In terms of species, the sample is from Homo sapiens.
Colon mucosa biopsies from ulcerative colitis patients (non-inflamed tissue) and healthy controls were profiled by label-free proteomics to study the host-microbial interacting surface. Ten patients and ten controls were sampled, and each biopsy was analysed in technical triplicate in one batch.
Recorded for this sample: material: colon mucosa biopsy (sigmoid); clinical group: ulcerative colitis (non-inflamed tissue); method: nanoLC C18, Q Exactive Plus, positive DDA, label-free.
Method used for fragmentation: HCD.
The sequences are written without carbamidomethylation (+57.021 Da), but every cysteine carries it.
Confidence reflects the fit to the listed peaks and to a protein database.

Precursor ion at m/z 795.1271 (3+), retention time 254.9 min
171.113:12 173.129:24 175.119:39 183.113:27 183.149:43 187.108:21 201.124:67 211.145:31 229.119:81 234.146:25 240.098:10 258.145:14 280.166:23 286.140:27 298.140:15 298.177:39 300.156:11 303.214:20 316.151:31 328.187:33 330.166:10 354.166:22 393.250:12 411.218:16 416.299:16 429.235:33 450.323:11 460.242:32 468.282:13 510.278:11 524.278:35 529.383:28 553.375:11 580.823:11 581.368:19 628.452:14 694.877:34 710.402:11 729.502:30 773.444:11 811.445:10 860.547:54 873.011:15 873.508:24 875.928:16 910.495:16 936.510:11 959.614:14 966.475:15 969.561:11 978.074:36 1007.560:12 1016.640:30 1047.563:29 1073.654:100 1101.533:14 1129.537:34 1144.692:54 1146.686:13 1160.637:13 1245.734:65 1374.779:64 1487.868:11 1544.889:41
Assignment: LDVTPLSLGIETAGGVMTVLIKR
ID confidence: high, 99%
Elemental formula: C106H187N27O32S
Intensity explained: 67%
Cleavages seen: 19 of 22
Protein match: Heat shock cognate 71 kDa protein (HSPA8, P11142)
Species: Homo sapiens
Precursor neutral mass: 2382.359 Da
Peak assignments: {"internal LG": 171.113, "y1": 175.119, "internal PL-CO": 183.149, "a2": 201.124, "internal PL": 211.145, "b2": 229.119, "internal SLG": 258.145, "internal VTP-H2O": 280.166, "internal DVT-H2O": 298.140, "internal VTP": 298.177, "internal GIE": 300.156, "y2": 303.214, "internal DVT": 316.151, "b3": 328.187, "y3": 416.299, "b4": 429.235, "internal PLSLG": 468.282, "y4": 529.383, "internal PLSLGI": 581.368, "y5": 628.452, "y6": 729.502, "y7": 860.547, "y17++": 873.011, "y17++ isotope": 873.508, "y8": 959.614, "y19-NH3++": 969.561, "y19++": 978.074, "y9": 1016.640, "y10": 1073.654, "y11": 1144.692, "y12": 1245.734, "y13": 1374.779, "y14": 1487.868, "y15": 1544.889}